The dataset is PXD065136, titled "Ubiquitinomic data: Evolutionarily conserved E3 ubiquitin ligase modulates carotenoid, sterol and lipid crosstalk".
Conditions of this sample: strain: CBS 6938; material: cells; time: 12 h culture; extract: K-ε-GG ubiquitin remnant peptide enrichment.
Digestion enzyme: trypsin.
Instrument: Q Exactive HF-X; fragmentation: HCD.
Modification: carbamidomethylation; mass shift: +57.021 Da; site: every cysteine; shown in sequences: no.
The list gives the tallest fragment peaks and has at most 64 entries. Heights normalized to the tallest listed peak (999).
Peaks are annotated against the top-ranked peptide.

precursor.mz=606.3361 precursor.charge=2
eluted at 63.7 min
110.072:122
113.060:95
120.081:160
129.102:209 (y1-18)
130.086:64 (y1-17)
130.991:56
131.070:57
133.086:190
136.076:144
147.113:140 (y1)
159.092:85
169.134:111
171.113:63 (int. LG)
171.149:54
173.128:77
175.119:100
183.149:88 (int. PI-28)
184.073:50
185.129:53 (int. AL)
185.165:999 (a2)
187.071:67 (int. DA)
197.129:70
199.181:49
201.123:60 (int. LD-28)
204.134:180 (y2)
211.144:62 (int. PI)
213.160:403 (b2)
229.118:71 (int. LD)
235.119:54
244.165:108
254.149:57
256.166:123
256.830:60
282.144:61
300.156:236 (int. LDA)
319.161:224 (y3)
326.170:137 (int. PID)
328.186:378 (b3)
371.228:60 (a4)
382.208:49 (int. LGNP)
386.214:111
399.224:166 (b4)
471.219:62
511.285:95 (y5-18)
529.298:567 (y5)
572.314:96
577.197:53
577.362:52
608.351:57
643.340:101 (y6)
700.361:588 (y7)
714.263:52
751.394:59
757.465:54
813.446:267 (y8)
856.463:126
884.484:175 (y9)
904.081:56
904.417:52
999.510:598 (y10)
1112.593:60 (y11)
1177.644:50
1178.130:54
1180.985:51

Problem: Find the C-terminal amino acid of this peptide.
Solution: It is lysine (K).

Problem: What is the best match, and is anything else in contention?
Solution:
* VLDALGNPIDGK (very strong, 99%)

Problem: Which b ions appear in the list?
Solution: b2, b3 and b4.

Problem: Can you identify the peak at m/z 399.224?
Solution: Ion: b4. m/z: 399.224. Corresponds to the first 4 residues (VLDA), charge 1+.

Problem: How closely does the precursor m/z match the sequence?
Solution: With a calculated m/z of 606.3352, the error comes to +1.6 ppm.